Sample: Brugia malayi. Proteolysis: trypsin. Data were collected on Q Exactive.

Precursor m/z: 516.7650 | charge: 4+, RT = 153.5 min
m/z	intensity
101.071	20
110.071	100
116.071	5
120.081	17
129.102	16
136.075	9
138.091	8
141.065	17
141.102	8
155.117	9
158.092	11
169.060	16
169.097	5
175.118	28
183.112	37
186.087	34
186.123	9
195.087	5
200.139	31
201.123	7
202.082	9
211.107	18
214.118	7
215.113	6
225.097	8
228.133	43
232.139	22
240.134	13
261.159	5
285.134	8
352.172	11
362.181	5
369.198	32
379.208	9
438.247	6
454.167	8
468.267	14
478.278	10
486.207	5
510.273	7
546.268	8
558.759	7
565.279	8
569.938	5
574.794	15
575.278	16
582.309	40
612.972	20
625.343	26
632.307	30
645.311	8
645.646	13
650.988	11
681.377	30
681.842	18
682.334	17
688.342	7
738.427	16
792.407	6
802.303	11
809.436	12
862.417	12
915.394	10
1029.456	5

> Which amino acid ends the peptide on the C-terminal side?
R, arginine.

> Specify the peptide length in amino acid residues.
Length: 18 residues.

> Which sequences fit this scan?
LNLSNFHSNDLQVNVHGR
ID confidence: very strong, 99%
Could also be: none

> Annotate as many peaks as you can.
101.071 = immonium Q, 110.071 = immonium H, 120.081 = immonium F, 158.092 = y1-17, 175.118 = y1, 183.112 = int(LS-18), 186.123 = int(VN-28), 195.087 = int(HG), 200.139 = a2, 201.123 = int(LS), 202.082 = int(SN), 211.107 = b2-17, 214.118 = int(VN), 215.113 = y2-17, 225.097 = int(HS), 228.133 = b2, 232.139 = y2, 285.134 = int(FH), 352.172 = y3-17, 369.198 = y3, 454.167 = int(HSND), 468.267 = y4, 486.207 = int(SNFH), 510.273 = y9-18(2+), 546.268 = y14(3+), 565.279 = y5-17, 575.278 = y15(3+), 582.309 = y5, 612.972 = y16(3+), 650.988 = y17(3+), 681.377 = y6, 688.342 = y12(2+), 792.407 = y7-17, 809.436 = y7, 862.417 = y15(2+)
Likely interfering peptide: ANVDEGSHLFVFGR (3+, m/z 516.59): 186.087 = b2, 379.208 = y3, 478.278 = y4, 625.343 = y5, 738.427 = y6